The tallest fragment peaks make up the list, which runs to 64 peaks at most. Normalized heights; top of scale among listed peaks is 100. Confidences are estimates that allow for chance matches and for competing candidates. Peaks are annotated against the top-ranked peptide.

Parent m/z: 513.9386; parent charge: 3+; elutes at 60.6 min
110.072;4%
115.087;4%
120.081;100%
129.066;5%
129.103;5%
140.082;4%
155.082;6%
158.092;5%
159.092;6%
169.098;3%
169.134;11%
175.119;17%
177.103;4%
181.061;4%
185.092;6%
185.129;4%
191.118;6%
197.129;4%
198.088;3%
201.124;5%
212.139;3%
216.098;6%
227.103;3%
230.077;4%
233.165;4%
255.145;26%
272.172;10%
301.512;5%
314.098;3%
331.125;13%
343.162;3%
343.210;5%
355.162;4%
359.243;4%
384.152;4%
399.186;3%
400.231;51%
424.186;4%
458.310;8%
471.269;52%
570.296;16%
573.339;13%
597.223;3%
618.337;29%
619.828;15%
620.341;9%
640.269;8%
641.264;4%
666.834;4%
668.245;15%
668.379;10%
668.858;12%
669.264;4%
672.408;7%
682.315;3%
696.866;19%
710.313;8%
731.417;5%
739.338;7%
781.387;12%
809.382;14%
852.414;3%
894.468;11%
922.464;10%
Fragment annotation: 175.119 y1 +R; 272.172 y2 +P; 343.210 y3 +A; 400.231 y4 +G; 471.269 y5 +A; 618.337 y6 +F; 731.417 y7 +L; 570.296 y11^2+; 619.828 y12^2+ +V; 696.866 y14^2+ +GP; 710.313 b7; 809.382 b8 +V; 922.464 b9 +L; 158.092 y1-17; 255.145 y2-17; 177.103 a2; 682.315 a7; 781.387 a8; 894.468 a9; 129.066 internal AG; 155.082 internal GP; 169.098 internal AP; 169.134 internal PV-28; 197.129 internal PV; 120.081 F immonium
What it could be:
1. FGPVDTAVLFAGAPR plus a sodium ion in place of a proton (+21.982 Da), site not determined	90%

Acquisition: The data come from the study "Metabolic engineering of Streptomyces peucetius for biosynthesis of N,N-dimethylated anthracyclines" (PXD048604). The origin of the sample is Streptomyces peucetius subsp. caesius. Protease used: trypsin. Spectra were recorded on Q Exactive HF using HCD fragmentation.